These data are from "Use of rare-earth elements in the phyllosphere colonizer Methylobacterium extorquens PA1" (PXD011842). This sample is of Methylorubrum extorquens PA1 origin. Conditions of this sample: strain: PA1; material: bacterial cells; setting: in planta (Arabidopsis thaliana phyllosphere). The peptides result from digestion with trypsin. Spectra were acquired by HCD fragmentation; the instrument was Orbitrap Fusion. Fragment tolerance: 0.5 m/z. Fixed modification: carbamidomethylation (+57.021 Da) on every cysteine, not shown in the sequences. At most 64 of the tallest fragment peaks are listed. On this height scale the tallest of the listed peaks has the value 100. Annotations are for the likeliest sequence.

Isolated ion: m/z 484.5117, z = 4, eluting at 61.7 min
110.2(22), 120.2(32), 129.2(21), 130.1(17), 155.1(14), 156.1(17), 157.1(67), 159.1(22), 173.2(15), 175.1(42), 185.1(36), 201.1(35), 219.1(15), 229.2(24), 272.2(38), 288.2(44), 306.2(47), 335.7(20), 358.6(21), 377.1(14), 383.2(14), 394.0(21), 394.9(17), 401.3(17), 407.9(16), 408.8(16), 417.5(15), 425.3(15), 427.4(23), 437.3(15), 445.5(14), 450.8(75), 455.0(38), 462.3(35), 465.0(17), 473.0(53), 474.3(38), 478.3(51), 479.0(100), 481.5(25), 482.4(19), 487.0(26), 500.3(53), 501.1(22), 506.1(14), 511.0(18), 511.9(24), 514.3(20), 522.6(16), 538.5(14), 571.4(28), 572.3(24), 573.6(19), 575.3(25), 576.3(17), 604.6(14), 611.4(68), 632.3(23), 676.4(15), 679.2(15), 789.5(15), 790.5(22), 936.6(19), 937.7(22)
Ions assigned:
m/z 450.8: b9^2
m/z 157.1: a2 or y1-18
m/z 500.3: b10^2
m/z 288.2: y2
m/z 175.1: y1
m/z 474.3: y3
m/z 185.1: b2
m/z 120.2: imm F
m/z 575.3: y4
m/z 159.1: imm W
m/z 936.6: y7
m/z 522.6: y13^3
m/z 676.4: y5 or b7
m/z 789.5: y6
Possible identities:
  ALEGHAPSHVFLTTWLR (confidence 0.99)
Mods: none | Elemental formula: C90H135N25O23 | Theoretical neutral mass: 1934.0163 Da | Precursor mass error: +0.7 ppm | Explained intensity: 29% | Bonds covered: 9 of 16 | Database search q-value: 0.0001 | Species: Methylorubrum extorquens | Neutral mass: 1934.018 Da | Order not shown by the fragments: A1-L2, E3-G4, H5-H9, L12-T13